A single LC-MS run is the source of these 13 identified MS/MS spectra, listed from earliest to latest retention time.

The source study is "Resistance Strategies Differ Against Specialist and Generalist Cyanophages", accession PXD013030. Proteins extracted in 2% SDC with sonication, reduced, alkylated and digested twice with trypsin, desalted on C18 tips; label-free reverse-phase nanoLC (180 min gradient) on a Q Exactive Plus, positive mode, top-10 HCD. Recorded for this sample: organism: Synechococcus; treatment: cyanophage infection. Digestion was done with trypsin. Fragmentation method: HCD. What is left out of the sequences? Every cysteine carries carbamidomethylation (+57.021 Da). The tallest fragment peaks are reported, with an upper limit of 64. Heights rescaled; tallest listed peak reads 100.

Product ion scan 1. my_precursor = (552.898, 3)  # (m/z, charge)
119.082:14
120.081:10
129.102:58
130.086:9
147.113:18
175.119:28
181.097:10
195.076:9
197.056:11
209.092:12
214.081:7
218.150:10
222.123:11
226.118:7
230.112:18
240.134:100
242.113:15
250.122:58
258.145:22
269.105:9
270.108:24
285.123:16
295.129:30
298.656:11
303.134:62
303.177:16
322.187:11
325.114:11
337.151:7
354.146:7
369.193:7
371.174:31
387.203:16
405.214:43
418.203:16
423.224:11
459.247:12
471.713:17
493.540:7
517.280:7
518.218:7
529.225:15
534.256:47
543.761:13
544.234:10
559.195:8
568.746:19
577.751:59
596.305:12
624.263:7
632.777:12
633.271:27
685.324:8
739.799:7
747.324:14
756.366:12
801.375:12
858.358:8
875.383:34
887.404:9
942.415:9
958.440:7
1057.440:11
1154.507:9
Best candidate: [Acetyl]-M[Oxidation]DAQPNGSSDHHFR
Probability correct: 0.90
Close rivals: n/a
Calculated mass: 1655.6747 Da; Neutral mass: 1655.672 Da
Annotated peaks:
Imm-F	120.081
y1	175.119
y4++	298.656
y2	322.187
y3	459.247
y8++	471.713
y10-NH3++	568.746
y4	596.305
y11-NH3++	632.777
y8	942.415

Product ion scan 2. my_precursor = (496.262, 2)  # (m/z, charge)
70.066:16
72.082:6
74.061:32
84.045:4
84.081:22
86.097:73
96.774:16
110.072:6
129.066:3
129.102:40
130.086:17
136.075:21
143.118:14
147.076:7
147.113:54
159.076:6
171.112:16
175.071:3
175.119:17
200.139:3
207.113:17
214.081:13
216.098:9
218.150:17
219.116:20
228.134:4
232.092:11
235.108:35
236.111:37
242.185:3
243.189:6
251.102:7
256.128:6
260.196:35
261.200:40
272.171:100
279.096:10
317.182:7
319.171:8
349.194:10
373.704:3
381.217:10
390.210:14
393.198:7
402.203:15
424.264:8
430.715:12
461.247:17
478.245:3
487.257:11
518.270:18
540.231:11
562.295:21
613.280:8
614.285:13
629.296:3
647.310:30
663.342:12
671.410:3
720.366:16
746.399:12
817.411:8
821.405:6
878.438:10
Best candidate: LGTGTTAAGSR
Probability correct: 0.99
Close rivals: n/a
Calculated mass: 990.5094 Da; Neutral mass: 990.509 Da
Annotated peaks:
Imm-T	74.061
Imm-L/I	86.097
a2	143.118
b2	171.112
y1	175.119
internal GTG	216.098
y3	319.171
y4	390.210
y9-H2O++	402.203
y10-H2O++	430.715
y5	461.247
parent-H2O++	487.257
y6	562.295
y7	663.342
y8	720.366
b10	817.411
y9	821.405
y10	878.438

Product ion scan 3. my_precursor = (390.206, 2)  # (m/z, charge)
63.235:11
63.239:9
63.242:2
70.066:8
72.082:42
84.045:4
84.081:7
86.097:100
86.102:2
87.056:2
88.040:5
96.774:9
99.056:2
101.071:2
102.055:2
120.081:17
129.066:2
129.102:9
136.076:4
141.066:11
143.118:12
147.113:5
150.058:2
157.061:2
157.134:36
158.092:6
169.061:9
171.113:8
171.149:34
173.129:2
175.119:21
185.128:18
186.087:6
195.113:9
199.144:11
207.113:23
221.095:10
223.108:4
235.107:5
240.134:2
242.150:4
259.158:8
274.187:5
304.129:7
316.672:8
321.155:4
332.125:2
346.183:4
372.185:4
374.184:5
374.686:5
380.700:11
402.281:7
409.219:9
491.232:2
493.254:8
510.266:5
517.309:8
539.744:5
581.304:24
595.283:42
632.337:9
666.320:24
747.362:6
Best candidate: LAGEAYR
Probability correct: 0.95
Close rivals: n/a
Calculated mass: 778.3974 Da; Neutral mass: 778.397 Da
Annotated peaks:
Imm-E-H2O	84.045
Imm-L/I	86.097
Imm-E	102.055
Imm-Y	136.076
a2	157.134
y1-NH3	158.092
y1	175.119
b2	185.128
b3	242.150
y2-NH3	321.155
y3	409.219
y5	595.283
y6	666.320
Probably mixed in: ANSFDDDKVR [z=3] - b2 186.087, y2 274.187, y3 402.281, y4 517.309, y5 632.337, y6 747.362

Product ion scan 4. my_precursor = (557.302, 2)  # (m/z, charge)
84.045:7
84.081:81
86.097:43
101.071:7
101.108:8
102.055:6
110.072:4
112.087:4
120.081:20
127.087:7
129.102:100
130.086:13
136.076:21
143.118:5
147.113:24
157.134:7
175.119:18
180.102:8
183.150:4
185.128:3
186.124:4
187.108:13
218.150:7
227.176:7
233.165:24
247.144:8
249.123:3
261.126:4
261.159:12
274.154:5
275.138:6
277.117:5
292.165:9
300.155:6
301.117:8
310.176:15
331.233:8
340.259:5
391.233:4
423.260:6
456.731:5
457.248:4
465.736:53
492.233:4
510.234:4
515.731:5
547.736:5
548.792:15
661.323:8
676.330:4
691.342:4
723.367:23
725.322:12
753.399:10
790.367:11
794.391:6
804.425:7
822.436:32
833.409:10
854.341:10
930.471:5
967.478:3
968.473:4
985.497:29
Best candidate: KYVGNELYK
Probability correct: 0.99
Close rivals: n/a
Calculated mass: 1112.5866 Da; Neutral mass: 1112.589 Da
Annotated peaks:
Imm-E-H2O	84.045
Imm-K-NH3	84.081
Imm-L/I	86.097
a1	101.108
Imm-E	102.055
y1-H2O	129.102
y1-NH3	130.086
Imm-Y	136.076
y1	147.113
b2-H2O	274.154
b2-NH3	275.138
b2	292.165
internal GNE	301.117
y2	310.176
b3	391.233
y3	423.260
parent-NH3++	548.792
b6	691.342
y6	723.367
b7	804.425
y7	822.436
y8-NH3	968.473
y8	985.497

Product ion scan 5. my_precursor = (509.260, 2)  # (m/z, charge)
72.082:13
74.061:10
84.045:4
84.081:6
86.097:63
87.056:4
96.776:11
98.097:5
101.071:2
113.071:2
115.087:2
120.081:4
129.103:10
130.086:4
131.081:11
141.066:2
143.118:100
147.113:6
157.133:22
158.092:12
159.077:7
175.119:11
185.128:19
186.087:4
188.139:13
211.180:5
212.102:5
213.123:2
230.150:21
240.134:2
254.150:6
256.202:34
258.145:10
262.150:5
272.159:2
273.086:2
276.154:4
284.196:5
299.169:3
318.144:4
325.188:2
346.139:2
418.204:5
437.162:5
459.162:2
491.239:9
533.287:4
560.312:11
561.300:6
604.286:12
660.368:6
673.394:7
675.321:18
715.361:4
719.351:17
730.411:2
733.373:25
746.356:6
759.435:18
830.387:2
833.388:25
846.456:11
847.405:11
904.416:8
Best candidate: LASAAWNER
Probability correct: 0.99
Close rivals: n/a
Calculated mass: 1016.5039 Da; Neutral mass: 1016.505 Da
Annotated peaks:
Imm-E-H2O	84.045
Imm-L/I	86.097
Imm-N	87.056
a2	157.133
y1-NH3	158.092
y1	175.119
b2	185.128
b3-H2O	254.150
b3	272.159
b4-H2O	325.188
y3	418.204
y4	604.286
y5	675.321
y6	746.356
y7	833.388

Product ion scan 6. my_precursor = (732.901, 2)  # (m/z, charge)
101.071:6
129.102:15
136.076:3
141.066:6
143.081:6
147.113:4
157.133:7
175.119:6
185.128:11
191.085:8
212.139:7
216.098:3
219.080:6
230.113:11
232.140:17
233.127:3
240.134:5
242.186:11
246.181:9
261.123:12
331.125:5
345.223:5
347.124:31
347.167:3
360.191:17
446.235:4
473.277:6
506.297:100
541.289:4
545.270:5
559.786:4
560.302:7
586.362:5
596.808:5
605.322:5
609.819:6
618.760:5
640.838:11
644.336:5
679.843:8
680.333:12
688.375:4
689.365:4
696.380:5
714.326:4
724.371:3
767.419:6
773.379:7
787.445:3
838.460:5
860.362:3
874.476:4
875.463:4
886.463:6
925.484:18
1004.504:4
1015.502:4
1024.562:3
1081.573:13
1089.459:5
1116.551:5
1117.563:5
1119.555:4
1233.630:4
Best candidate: ALAQGVSAAHIVDGR
Probability correct: 0.99
Close rivals: n/a
Calculated mass: 1463.7845 Da; Neutral mass: 1463.787 Da
Annotated peaks:
Imm-Q	101.071
a2	157.133
y1	175.119
b2	185.128
internal SAA	230.113
y2	232.140
y3	347.167
y4	446.235
y11++	541.289
y12-NH3++	596.808
y12++	605.322
y13++	640.838
y14-H2O++	688.375
y6	696.380
y7	767.419
y8	838.460
y9	925.484
y10	1024.562
y11	1081.573

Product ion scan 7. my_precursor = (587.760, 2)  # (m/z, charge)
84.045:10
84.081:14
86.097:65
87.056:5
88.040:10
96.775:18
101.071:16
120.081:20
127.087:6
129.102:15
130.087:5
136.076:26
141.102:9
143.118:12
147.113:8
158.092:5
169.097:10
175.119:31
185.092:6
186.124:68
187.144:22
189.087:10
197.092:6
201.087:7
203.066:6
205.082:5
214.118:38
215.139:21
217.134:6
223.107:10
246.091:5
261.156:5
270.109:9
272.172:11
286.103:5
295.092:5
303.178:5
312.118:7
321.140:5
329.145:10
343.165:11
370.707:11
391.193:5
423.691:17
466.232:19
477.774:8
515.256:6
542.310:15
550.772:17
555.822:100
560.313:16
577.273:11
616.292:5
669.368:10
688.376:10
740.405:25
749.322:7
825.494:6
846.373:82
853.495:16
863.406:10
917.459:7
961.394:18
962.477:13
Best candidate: NVDPGDWTDR
Probability correct: 0.99
Close rivals: n/a
Calculated mass: 1173.5051 Da; Neutral mass: 1173.505 Da
Annotated peaks:
a1	87.056
Imm-D	88.040
y1-NH3	158.092
y1	175.119
a2	186.124
b2-NH3	197.092
b2	214.118
internal DPG	270.109
b3-NH3	312.118
b3	329.145
y3	391.193
y7++	423.691
y4	577.273
y6	749.322
y7	846.373
y8	961.394

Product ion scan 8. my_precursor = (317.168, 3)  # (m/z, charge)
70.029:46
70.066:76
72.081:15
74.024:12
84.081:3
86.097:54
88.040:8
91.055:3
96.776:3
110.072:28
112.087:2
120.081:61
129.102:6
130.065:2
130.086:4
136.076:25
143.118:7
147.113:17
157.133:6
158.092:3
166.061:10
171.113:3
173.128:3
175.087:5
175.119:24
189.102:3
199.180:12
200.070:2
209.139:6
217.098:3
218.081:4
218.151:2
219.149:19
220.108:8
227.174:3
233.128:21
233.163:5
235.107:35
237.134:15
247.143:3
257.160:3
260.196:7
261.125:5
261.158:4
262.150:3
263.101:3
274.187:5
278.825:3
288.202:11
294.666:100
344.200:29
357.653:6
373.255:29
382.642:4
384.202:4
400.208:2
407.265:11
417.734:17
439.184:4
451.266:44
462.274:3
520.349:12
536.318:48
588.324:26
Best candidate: DFVHYLR
Probability correct: 0.99
Close rivals: n/a
Calculated mass: 948.4818 Da; Neutral mass: 948.482 Da
Annotated peaks:
Imm-V	72.081
Imm-L/I	86.097
a1	88.040
Imm-H	110.072
Imm-R-NH3	112.087
Imm-F	120.081
Imm-Y	136.076
y1-NH3	158.092
y1	175.119
internal VH-CO	209.139
internal FV-CO	219.149
a2	235.107
internal VH	237.134
internal FV	247.143
b2	263.101
y6+++	278.825
y2	288.202
y4++	294.666
y5++	344.200
internal FVH	384.202
y6++	417.734
y3	451.266
y4	588.324

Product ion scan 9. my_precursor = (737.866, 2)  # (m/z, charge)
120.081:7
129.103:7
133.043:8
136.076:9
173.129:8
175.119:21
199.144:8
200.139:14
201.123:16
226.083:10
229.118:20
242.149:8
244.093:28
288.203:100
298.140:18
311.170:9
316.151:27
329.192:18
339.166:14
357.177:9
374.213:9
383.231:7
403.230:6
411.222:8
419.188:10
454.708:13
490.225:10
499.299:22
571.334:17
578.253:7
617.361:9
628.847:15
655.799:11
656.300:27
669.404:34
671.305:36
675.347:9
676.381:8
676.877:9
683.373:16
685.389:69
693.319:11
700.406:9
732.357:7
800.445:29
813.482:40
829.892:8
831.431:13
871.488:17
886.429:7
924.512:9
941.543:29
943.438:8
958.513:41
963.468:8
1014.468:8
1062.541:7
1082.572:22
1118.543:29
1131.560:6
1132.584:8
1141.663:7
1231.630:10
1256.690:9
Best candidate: ENLCSAMGIGIGPR
Probability correct: 0.90
Close rivals: n/a
Calculated mass: 1473.7068 Da; Neutral mass: 1473.717 Da
Annotated peaks:
Imm-C(cam)	133.043
y1	175.119
b2-H2O	226.083
b2	244.093
y3	329.192
b3-H2O	339.166
b3	357.177
y5	499.299
y7	669.404
y8	800.445
y9	871.488
y10	958.513
y11	1118.543
y12	1231.630

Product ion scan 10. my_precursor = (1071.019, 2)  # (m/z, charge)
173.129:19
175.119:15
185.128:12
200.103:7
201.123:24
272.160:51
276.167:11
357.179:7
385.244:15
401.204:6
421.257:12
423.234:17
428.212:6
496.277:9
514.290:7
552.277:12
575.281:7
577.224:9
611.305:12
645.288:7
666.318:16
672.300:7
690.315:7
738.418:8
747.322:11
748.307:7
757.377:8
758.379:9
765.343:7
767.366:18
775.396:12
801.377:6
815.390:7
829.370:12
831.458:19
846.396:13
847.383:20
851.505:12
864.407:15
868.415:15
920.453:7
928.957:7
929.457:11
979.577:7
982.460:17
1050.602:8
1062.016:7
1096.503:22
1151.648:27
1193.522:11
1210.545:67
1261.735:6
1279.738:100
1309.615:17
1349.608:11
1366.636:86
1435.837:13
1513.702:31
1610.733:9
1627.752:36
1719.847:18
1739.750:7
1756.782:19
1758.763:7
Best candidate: SIALENFGVNNNTTNEFTR
Probability correct: 0.99
Close rivals: n/a
Calculated mass: 2140.0185 Da; Neutral mass: 2140.023 Da
Annotated peaks:
a2	173.129
y1	175.119
internal IA	185.128
b2	201.123
b3	272.160
y2	276.167
internal LEN	357.179
b4	385.244
y3	423.234
internal ALEN	428.212
b5-H2O	496.277
b5	514.290
y4	552.277
b6-NH3	611.305
y5	666.318
b7-NH3	758.379
y6	767.366
b7	775.396
b8-NH3	815.390
y7	868.415
y8	982.460
parent-H2O++	1062.016
y9	1096.503
y10-NH3	1193.522
y10	1210.545
y11	1309.615
y12-NH3	1349.608
y12	1366.636
y13	1513.702
y14-NH3	1610.733
y14	1627.752
y15-NH3	1739.750
y15	1756.782

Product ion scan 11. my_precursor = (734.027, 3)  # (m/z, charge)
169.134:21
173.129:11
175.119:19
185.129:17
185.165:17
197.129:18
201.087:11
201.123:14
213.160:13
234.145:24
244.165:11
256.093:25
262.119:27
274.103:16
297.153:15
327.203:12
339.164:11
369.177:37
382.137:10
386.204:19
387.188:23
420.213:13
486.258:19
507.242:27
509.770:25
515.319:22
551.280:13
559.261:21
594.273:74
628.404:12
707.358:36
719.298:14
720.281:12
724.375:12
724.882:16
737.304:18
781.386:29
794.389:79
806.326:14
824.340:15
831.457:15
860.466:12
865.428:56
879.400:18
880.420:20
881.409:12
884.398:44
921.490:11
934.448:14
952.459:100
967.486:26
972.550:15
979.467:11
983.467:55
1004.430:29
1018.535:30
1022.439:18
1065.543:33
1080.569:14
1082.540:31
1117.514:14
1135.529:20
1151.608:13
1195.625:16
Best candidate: FNSSDSVSPTLLSASLSSADSK
Probability correct: 0.99
Close rivals: n/a
Calculated mass: 2199.0543 Da; Neutral mass: 2199.059 Da
Annotated peaks:
internal LS-CO	173.129
internal LS	201.123
y2	234.145
internal SAD-H2O	256.093
b2	262.119
internal SAD	274.103
y4	420.213
y5	507.242
y6	594.273
y7	707.358
b7-H2O	719.298
b7-NH3	720.281
b7	737.304
y8	794.389
b8-H2O	806.326
b8	824.340
y9	865.428
y10-H2O	934.448
y10	952.459
b10-H2O	1004.430
b10	1022.439
y11	1065.543
b11-H2O	1117.514
b11	1135.529

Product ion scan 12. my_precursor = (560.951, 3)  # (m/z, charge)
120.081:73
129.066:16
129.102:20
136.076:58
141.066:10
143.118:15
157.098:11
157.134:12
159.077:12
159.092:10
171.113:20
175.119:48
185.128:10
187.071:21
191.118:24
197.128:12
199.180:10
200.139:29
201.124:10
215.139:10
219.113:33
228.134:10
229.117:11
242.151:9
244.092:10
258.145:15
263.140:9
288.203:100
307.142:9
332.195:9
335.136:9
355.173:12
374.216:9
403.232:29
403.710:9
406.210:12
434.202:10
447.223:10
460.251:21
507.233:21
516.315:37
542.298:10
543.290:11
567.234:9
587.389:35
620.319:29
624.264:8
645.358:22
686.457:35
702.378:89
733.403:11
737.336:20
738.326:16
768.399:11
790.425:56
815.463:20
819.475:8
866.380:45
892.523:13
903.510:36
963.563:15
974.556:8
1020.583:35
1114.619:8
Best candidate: GADWHGIELGELDLR
Probability correct: 0.99
Close rivals: n/a
Calculated mass: 1679.8267 Da; Neutral mass: 1679.831 Da
Annotated peaks:
b2	129.066
Imm-W	159.092
y1	175.119
b3	244.092
y2	288.203
y3	403.232
y4	516.315
b5	567.234
y5	645.358
y6	702.378
b7	737.336
y7	815.463
b8	866.380
y10	1114.619

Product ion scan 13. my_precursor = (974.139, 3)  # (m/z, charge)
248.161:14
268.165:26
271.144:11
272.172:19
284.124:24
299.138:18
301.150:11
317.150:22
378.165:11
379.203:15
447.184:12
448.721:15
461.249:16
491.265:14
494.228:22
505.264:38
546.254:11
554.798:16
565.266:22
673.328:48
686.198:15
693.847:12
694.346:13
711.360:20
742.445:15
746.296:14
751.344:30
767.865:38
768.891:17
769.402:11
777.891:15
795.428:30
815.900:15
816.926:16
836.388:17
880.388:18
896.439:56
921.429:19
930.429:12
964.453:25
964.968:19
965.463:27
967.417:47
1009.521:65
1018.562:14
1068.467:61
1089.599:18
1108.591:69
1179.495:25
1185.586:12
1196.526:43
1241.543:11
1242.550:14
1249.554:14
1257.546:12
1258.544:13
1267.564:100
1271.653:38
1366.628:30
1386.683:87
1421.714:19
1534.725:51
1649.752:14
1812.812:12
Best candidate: ALGGHFQGQLVYDPAVAQTSEWADMTK
Probability correct: 0.99
Close rivals: n/a
Calculated mass: 2919.3861 Da; Neutral mass: 2919.395 Da
Annotated peaks:
y2	248.161
internal PAV	268.165
internal DPA	284.124
internal AQT	301.150
internal VYD	378.165
y3	379.203
b9++	448.721
y4	494.228
b10++	505.264
b11++	554.798
y5	565.266
b13++	693.847
b13++ iso1	694.346
b7	711.360
y6	751.344
y14++	767.865
b15-H2O++	768.891
b15++	777.891
y7	880.388
b9	896.439
y8	967.417
b10	1009.521
y9	1068.467
b11	1108.591
y10-NH3	1179.495
y10	1196.526
y11-H2O	1249.554
y11	1267.564
b12	1271.653
y12	1366.628
b13	1386.683
y14	1534.725
y15	1649.752
y16	1812.812